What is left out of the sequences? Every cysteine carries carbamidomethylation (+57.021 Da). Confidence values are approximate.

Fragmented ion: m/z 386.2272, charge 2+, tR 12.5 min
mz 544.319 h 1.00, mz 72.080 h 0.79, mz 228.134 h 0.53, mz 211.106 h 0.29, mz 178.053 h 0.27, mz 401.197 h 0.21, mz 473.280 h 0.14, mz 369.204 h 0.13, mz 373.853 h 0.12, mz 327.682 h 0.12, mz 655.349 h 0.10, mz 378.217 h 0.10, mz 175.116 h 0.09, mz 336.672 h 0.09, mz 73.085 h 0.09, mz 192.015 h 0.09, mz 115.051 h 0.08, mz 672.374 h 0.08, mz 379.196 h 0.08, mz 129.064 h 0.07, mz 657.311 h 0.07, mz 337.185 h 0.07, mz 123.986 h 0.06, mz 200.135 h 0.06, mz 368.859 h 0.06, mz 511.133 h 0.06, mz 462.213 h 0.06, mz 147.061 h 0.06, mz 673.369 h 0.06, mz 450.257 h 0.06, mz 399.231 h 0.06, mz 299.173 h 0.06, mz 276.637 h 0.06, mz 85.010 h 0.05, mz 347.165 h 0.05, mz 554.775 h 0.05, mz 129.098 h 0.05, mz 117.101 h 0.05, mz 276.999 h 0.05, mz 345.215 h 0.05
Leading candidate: VQAQLGR
P(correct): 95%
Elemental formula: C32H58N12O10
Error: -0.1 ppm
Share of listed intensity explained: 55%
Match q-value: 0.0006
Protein match: Uncharacterized protein (L484_013791, W9QQG0)
Neutral mass: 770.440 Da
Peak annotations:
mz 544.319 h 1.00 ann y5, mz 72.080 h 0.79 ann immonium V, mz 228.134 h 0.53 ann b2, mz 211.106 h 0.29 ann b2-NH3, mz 178.053 h 0.27 ann ?, mz 401.197 h 0.21 ann ?, mz 473.280 h 0.14 ann y4, mz 369.204 h 0.13 ann ?, mz 373.853 h 0.12 ann ?, mz 327.682 h 0.12 ann ?, mz 655.349 h 0.10 ann y6-NH3, mz 378.217 h 0.10 ann ?, mz 175.116 h 0.09 ann y1, mz 336.672 h 0.09 ann ?, mz 73.085 h 0.09 ann ?, mz 192.015 h 0.09 ann ?, mz 115.051 h 0.08 ann ?, mz 672.374 h 0.08 ann y6, mz 379.196 h 0.08 ann ?, mz 129.064 h 0.07 ann ?, mz 657.311 h 0.07 ann ?, mz 337.185 h 0.07 ann ?, mz 123.986 h 0.06 ann ?, mz 200.135 h 0.06 ann ?, mz 368.859 h 0.06 ann ?, mz 511.133 h 0.06 ann ?, mz 462.213 h 0.06 ann ?, mz 147.061 h 0.06 ann ?, mz 673.369 h 0.06 ann ?, mz 450.257 h 0.06 ann ?, mz 399.231 h 0.06 ann ?, mz 299.173 h 0.06 ann b3, mz 276.637 h 0.06 ann ?, mz 85.010 h 0.05 ann ?, mz 347.165 h 0.05 ann ?, mz 554.775 h 0.05 ann ?, mz 129.098 h 0.05 ann ?, mz 117.101 h 0.05 ann ?, mz 276.999 h 0.05 ann ?, mz 345.215 h 0.05 ann ?

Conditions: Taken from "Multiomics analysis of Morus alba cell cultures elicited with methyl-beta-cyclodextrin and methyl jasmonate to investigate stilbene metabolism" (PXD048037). organism=Morus alba. Experimental condition: material: suspension culture cells; extract: total protein, phenol extraction, tryptic digest. Peptides were generated by digestion with trypsin. Acquisition details: instrument 6550 iFunnel Q-TOF LC/MS, fragmentation CID.